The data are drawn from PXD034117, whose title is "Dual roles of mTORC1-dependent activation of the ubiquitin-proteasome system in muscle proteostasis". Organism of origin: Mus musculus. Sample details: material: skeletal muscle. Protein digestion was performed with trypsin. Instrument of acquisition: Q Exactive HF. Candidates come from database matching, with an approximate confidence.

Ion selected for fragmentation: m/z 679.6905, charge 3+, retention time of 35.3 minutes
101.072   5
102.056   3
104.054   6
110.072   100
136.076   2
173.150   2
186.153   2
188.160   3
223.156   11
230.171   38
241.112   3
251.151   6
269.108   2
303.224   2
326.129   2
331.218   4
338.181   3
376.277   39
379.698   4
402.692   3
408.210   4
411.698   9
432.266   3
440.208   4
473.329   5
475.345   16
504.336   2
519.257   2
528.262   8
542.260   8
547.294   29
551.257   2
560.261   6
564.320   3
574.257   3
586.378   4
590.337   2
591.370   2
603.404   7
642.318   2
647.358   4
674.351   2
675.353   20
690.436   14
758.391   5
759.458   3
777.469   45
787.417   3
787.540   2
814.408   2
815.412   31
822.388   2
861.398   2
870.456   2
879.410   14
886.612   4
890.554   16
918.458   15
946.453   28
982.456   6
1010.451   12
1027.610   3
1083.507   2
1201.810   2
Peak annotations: 376.277 [y1 +K(+229.16)], 475.345 [y2 +V], 603.404 [y3 +Q], 690.436 [y4 +S], 777.469 [y5 +S], 890.554 [y6 +I], 1027.610 [y7 +H], 331.218 [b1 +(+229.16)-T], 432.266 [b2 +T], 547.294 [b3 +D], 675.353 [b4 +Q], 822.388 [b5 +M(+15.99)], 879.410 [b6 +G], 1010.451 [b7 +M], 574.257 [b8^2 +H], 586.378 [y3-17], 759.458 [y5-18], 758.391 [b5-64], 815.412 [b6-64], 861.398 [b6-18], 946.453 [b7-64], 1083.507 [b8-64], 303.224 [a1], 647.358 [a4], 982.456 [a7], 223.156 [internal HI-28], 241.112 [internal MH-28], 251.151 [internal HI], 269.108 [internal MH], 326.129 [internal GMH], 338.181 [internal HIS], 101.072 [imm. Q], 104.054 [imm. M], 110.072 [imm. H], 230.171 [intact tag]
Peptide candidates:
* (+229.16)-TTDQM(+15.99)GMHISSQVK(+229.16) 0.99
Modifications: a TMT 6/10/11-plex tag on the N-terminus, oxidation on M5 and a TMT 6/10/11-plex tag on K14 | Formula: C79[13C]8H147N21[15N]2O28S2 | Error: +3.0 ppm | Backbone bonds with an ion: 13 of 13 | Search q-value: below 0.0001 | From protein: Titin (Ttn, A2ASS6) | Taxon: Mus musculus | Neutral mass: 2036.050 Da | Residues the ladder does not order: none